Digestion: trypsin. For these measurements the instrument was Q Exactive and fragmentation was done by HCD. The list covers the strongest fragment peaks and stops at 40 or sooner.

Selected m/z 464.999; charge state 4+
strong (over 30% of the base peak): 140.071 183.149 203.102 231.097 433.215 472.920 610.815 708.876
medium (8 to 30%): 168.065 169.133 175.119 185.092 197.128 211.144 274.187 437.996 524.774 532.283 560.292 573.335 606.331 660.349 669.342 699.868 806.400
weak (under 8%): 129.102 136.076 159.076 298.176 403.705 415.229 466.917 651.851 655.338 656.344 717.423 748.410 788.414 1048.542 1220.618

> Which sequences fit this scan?
* TEPIPVTAK[GG]HHVSGNR - 99%

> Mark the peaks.
PV-CO internal: 169.133
y1: 175.119
PI-CO internal: 183.149
PV internal: 197.128
a2: 203.102
PI internal: 211.144
b2: 231.097
PVT internal: 298.176
y7++: 403.705
TAK[GG] internal: 415.229
y4: 433.215
y12+++: 472.920
y8++: 524.774
y5: 532.283
y9++: 560.292
y10++: 610.815
y11++: 660.349
y6: 669.342
y12-H2O++: 699.868
y12++: 708.876
PVTAK[GG]H internal: 748.410
y7: 806.400
y8: 1048.542
y10: 1220.618

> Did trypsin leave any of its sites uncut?
No missed cleavages.

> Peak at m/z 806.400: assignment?
The signal at m/z 806.400 is annotated y7: the last 7 residues (HHVSGNR), charge 1+.

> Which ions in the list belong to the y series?
y1, y4, y5, y6, y7, y8, y9, y10, y11 and y12.

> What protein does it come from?
Mitochondrial peptide methionine sulfoxide reductase (Msra, Q9D6Y7), residues 39 to 54.